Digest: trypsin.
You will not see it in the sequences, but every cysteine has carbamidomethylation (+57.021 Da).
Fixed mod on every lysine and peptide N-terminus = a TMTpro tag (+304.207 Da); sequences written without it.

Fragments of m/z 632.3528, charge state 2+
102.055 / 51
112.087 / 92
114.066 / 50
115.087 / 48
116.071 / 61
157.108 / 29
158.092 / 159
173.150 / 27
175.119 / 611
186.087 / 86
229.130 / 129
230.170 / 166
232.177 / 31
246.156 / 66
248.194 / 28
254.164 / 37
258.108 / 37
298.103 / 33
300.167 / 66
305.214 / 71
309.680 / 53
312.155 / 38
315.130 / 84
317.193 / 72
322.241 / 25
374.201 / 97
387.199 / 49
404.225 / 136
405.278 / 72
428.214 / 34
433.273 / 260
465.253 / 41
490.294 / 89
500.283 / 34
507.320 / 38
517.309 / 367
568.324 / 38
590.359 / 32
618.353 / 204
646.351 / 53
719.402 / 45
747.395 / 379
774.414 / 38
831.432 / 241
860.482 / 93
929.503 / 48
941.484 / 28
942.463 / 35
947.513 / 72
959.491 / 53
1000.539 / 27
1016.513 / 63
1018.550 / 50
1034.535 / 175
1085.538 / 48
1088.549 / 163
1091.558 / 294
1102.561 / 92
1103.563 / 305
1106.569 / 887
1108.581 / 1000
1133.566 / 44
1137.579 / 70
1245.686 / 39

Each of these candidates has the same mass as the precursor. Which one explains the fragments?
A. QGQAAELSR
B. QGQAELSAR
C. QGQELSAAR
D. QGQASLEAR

C (QGQELSAAR).

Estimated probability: 99%
Matched peaks: immonium E 102.055, immonium R-NH3 112.087, y1-H2O 157.108, y1-NH3 158.092, y1 175.119, GQ internal 186.087, y2-NH3 229.130, y2 246.156, QE internal 258.108, y3-NH3 300.167, whole tag 305.214, GQE internal 315.130, y3 317.193, y4-NH3 387.199, y4 404.225, a1 405.278, GQEL internal 428.214, b1 433.273, b2 490.294, y5-NH3 500.283, y5 517.309, a3 590.359, b3 618.353, y6 646.351, a4 719.402, b4 747.395, y7 774.414, y8 831.432, b5 860.482, b6-H2O 929.503, b6 947.513, b7-H2O 1000.539, b7 1018.550